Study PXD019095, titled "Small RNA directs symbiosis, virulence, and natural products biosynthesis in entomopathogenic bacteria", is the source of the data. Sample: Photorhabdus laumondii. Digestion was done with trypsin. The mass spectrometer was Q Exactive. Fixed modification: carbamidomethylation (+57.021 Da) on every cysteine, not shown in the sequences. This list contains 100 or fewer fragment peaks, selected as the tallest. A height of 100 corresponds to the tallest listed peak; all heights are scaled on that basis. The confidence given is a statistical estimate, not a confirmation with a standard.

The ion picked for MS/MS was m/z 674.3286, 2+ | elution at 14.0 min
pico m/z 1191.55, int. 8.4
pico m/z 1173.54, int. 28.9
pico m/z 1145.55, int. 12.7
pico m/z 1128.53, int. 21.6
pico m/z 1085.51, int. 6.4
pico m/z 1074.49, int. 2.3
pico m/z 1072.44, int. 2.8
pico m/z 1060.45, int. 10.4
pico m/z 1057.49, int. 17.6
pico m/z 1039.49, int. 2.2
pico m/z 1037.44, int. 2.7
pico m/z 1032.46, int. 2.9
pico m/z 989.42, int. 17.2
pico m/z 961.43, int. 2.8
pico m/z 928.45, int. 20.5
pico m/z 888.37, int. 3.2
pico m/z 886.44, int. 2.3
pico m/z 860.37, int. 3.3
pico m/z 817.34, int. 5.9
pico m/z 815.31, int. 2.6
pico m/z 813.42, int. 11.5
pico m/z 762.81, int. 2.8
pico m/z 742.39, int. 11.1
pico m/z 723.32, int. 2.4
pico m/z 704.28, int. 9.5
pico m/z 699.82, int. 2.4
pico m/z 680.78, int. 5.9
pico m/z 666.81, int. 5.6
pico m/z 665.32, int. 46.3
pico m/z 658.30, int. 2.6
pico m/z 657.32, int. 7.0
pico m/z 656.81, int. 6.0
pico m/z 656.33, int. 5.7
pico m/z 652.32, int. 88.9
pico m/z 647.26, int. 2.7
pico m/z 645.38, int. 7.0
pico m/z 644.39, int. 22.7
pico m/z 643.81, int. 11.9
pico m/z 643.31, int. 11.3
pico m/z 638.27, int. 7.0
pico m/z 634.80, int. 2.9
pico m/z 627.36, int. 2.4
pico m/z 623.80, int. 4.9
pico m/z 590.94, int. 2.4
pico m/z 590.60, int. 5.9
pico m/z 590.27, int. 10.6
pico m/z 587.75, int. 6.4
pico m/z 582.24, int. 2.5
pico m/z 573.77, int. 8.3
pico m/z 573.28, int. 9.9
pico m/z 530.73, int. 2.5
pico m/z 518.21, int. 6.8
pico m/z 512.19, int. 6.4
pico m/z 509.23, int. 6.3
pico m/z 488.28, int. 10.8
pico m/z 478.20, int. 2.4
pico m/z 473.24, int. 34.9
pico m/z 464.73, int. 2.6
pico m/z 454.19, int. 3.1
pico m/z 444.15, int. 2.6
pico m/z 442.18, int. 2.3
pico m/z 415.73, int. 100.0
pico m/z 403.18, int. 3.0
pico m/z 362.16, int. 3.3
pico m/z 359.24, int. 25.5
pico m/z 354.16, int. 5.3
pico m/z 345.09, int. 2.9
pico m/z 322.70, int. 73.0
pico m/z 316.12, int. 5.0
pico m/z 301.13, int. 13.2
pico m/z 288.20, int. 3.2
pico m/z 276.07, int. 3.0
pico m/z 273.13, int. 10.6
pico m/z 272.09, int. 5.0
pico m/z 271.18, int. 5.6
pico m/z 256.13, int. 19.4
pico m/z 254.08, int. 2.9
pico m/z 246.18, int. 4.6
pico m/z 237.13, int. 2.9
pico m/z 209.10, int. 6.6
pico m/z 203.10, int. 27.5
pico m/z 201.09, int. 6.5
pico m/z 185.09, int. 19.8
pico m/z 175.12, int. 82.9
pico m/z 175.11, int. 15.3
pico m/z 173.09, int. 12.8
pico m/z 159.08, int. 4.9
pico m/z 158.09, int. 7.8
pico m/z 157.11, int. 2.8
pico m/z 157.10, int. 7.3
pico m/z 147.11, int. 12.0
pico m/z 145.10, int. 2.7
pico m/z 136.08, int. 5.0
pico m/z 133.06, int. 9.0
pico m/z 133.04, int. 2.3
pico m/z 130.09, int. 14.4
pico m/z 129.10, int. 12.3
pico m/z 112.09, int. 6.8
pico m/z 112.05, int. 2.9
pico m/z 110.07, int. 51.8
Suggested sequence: TTAEDADREALR
Confidence: confident
Monoisotopic mass: 1346.6426 Da | Precursor error: +0.0 ppm | Backbone bonds with an ion: 9 of 11 | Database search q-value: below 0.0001 | Taxon: Photorhabdus laumondii | Neutral mass: 1346.643 Da
Marked peaks: 415.73 y(7)(2+), 175.12 y(1), 665.32 prec-18(2+), 473.24 y(8)(2+), 1173.54 b(11), 203.10 b(2), 359.24 y(3), 644.39 y(5), 1128.53 y(10)-17, 928.45 y(8)-17, 185.09 b(2)-18, 256.13 b(3)-18, 1057.49 y(9)-17, 989.42 b(9), 175.11 a(2), 173.09 int TA, 1145.55 y(10), 813.42 y(7)-17, 742.39 y(6)-17, 488.28 y(4), 1060.45 b(10), 573.28 y(10)(2+), 704.28 b(7), 573.77 y(10)(2+)+i, 158.09 y(1)-17, 518.21 b(5), 112.09 imm(R-17), 201.09 int AE, 271.18 y(2)-17, 316.12 int AED, 623.80 y(11)(2+), 860.37 b(8), 288.20 y(2), 403.18 b(4), 1032.46 a(10), 157.11 y(1)-18, 961.43 a(9), 145.10 int TA-28, 464.73 y(8)-17(2+), 530.73 b(10)(2+), 627.36 y(5)-17